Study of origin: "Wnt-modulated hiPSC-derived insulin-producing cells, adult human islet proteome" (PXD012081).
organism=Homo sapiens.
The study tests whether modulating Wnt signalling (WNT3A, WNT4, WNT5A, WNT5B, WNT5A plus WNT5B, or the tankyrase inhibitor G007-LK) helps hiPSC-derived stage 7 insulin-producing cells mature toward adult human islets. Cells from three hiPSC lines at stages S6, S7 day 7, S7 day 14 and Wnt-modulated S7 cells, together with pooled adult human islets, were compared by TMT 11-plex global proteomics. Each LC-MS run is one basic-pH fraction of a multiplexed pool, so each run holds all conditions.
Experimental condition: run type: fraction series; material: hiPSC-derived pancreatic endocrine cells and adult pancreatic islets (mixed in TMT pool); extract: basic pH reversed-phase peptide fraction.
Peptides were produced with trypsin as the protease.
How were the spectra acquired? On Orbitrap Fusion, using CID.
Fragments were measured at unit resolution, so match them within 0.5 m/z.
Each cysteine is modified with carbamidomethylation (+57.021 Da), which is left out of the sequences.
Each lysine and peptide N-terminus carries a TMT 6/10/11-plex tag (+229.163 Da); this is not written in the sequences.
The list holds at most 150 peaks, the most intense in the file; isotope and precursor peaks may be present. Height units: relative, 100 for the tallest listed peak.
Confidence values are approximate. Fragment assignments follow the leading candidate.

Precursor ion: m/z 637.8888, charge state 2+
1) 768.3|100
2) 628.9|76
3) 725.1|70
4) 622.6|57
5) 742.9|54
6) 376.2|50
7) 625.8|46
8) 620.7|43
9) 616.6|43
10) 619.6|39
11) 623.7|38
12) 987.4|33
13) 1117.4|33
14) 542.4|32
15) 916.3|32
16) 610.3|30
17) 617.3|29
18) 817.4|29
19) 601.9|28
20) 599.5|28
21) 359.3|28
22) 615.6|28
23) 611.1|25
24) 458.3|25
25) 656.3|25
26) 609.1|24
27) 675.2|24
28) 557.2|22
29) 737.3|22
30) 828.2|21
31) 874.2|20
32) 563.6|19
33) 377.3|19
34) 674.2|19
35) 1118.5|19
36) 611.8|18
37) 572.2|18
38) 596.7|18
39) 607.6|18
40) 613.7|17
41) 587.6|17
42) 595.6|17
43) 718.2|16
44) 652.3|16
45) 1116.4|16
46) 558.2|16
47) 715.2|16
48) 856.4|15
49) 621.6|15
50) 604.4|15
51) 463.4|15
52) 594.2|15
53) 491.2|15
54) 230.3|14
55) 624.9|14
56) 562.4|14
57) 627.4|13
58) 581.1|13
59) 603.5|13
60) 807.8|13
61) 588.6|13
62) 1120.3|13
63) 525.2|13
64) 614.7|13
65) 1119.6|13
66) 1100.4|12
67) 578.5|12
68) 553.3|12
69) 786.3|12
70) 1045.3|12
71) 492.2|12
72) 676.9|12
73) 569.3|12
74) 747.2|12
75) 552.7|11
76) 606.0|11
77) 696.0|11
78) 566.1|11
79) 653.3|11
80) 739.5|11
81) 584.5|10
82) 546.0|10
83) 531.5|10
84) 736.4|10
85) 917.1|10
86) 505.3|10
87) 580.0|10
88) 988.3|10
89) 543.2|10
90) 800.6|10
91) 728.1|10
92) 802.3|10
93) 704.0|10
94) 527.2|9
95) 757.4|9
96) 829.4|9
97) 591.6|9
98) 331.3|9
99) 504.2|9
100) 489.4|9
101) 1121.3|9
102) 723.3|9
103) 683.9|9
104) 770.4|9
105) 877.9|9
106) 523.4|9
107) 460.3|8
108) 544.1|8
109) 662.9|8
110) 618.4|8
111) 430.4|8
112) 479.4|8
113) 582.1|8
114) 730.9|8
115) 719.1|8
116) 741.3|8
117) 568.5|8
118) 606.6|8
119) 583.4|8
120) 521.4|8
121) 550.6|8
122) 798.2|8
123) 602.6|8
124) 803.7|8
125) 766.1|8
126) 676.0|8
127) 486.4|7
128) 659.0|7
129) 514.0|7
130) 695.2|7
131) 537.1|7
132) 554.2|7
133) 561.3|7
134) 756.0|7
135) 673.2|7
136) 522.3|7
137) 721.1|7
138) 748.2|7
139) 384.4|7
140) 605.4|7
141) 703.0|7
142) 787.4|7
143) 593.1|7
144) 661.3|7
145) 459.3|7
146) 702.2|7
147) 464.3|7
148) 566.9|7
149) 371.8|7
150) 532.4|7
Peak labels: 331.3: a1, 359.3: b1, 557.2: b3, 619.6: y5, 628.9: precursor-H2O++, 656.3: b4, 718.2: y6, 719.1: y6 isotope, 817.4: y7, 856.4: b6-H2O, 916.3: y8, 917.1: y8 isotope, 987.4: b7, 988.3: b7 isotope
Sequences that fit:
1) EVVVSMLLR	almost certain
Monoisotopic mass: 1273.7631 Da; Mass error: -0.0 ppm; Cleavages seen: 5 of 8; From protein: Huntingtin (HTT, P42858); Precursor neutral mass: 1273.763 Da